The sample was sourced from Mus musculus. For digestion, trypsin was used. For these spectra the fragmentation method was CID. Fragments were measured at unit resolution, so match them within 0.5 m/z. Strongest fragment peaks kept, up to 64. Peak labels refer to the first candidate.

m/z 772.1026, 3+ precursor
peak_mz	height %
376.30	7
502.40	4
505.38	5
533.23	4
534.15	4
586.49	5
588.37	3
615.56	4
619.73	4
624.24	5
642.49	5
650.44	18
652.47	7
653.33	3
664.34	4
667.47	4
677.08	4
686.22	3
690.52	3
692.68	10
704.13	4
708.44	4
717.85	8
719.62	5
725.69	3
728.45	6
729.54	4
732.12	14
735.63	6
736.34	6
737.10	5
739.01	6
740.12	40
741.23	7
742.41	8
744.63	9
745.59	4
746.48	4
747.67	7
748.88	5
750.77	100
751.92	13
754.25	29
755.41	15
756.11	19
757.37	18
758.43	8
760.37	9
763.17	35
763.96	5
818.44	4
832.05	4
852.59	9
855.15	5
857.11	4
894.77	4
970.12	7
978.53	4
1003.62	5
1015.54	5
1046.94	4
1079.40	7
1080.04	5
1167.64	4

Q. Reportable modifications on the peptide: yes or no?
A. Yes. The peptide carries the following: a TMT 6/10/11-plex tag on the N-terminus, a TMT 6/10/11-plex tag on K1, oxidation on M12 and a TMT 6/10/11-plex tag on K14.

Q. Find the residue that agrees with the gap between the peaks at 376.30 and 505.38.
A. The residue mass of glutamate (E) is 129.04, which matches the gap of 129.08.

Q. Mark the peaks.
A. [(376.30, "y1"), (505.38, "y2"), (652.47, "y3"), (852.59, "y5"), (1015.54, "y6"), (750.77, "y11(2+)"), (1003.62, "b5"), (586.49, "b7(2+)"), (650.44, "b8(2+)"), (732.12, "b9(2+)"), (832.05, "b11(2+)"), (970.12, "b13(2+)"), (653.33, "y3 13C")]

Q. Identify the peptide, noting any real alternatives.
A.
* (tmt)-K(tmt)DLSTPAQYSLM(ox)EK(tmt) - very strong

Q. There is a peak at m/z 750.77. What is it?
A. m/z 750.77 is labelled y11(2+), which refers to the last 11 residues (STPAQYSLMEK), charge 2+.

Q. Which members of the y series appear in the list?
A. y1, y2, y3, y5, y6 and y11.

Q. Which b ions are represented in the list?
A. b5, b7, b8, b9, b11 and b13.